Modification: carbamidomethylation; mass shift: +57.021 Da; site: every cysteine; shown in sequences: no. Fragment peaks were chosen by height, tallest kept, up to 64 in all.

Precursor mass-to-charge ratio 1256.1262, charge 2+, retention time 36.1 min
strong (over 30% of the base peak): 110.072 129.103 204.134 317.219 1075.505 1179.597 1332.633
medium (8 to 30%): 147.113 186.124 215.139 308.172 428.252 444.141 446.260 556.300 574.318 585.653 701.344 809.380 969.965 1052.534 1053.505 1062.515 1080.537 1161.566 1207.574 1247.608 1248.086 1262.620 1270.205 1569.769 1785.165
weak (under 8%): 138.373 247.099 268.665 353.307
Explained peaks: 147.113 = y1 +K, 204.134 = y2 +G, 317.219 = y3 +I, 446.260 = y4 +E, 574.318 = y5 +Q, 1075.505 = y10, 1332.633 = y13 +ASV, 428.252 = b4, 1080.537 = b10, 1179.597 = b11 +V, 129.103 = y1-H2O, 186.124 = y2-H2O, 556.300 = y5-H2O, 1062.515 = b10-H2O, 215.139 = a2, 1052.534 = a10, 1247.608 = prec-NH3 2+, 308.172 = internal-VAH, 110.072 = Imm-H
Putative peptide: EIKGSEEVAHVASVSANNDQEIGK (90%)
Mods: none
Chemical formula: C104H171N31O41
Calculated mass: 2510.2249 Da
Bond coverage: 9 of 23
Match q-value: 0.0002
Measured neutral mass: 2510.238 Da

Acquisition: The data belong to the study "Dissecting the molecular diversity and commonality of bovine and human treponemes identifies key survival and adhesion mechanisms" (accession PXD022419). Protease: trypsin. For these measurements the instrument was Q Exactive.